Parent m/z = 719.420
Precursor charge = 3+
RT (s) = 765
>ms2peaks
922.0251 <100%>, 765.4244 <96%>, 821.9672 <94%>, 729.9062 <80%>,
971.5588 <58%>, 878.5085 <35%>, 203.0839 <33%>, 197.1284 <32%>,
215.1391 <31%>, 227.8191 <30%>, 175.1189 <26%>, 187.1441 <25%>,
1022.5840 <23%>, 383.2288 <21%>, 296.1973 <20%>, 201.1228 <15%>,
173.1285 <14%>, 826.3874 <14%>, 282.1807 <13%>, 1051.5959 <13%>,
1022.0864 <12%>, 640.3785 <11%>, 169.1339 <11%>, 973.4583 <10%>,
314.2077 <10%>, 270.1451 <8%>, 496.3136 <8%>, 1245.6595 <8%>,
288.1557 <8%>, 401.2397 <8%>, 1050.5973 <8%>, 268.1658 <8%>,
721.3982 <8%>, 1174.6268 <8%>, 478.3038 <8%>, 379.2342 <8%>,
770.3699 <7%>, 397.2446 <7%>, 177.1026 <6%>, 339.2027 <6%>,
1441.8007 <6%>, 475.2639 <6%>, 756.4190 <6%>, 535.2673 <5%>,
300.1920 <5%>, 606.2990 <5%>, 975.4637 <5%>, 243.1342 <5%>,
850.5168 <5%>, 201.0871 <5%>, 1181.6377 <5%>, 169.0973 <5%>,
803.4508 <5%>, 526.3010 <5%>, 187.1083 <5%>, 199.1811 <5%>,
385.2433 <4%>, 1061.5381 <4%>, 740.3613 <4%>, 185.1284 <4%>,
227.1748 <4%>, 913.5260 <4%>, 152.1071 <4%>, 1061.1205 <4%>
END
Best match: ITVSLIAPVALEEGTRFAIR (prob. 90%)
Elemental formula: C98H166N26O28; Calculated monoisotopic mass: 2155.2365 Da; Explained intensity: 79%; Bond coverage: 9 of 19; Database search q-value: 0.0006; Protein match: Elongation factor Tu (tuf, O69303); Location: 364-383; Observed mass: 2155.238 Da; Residues whose order the peaks leave open: P8-E12, E13-I19
Explained peaks: 175.1189 y1, 475.2639 y8^2, 729.9062 y13^2, 765.4244 y14^2, 821.9672 y15^2, 878.5085 y16^2, 922.0251 y17^2, 971.5588 y18^2, 1022.0864 y19^2, 215.1391 b2, 314.2077 b3, 401.2397 b4, 803.4508 y7-NH3, 1061.5381 y9-NH3, 1174.6268 y10-NH3, 1245.6595 y11-NH3, 721.3982 y13-NH3^2, 756.4190 y14-H2O^2, 197.1284 b2-H2O, 296.1973 b3-H2O, 383.2288 b4-H2O, 496.3136 b5-H2O, 187.1441 a2, 169.0973 int AP, 173.1285 int TV-CO, 185.1284 int IA, 187.1083 int VS, 199.1811 int LI-CO, 201.1228 int TV, 227.1748 int LI, 243.1342 int LE, 268.1658 int APV, 270.1451 int TVS-H2O, 282.1807 int IAP, 288.1557 int TVS, 300.1920 int VSL, 339.2027 int APVA, 385.2433 int SLIA, 1022.5840 y19^2 isotope

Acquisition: Proteolysis: trypsin. The measurements were made on Orbitrap Exploris 240.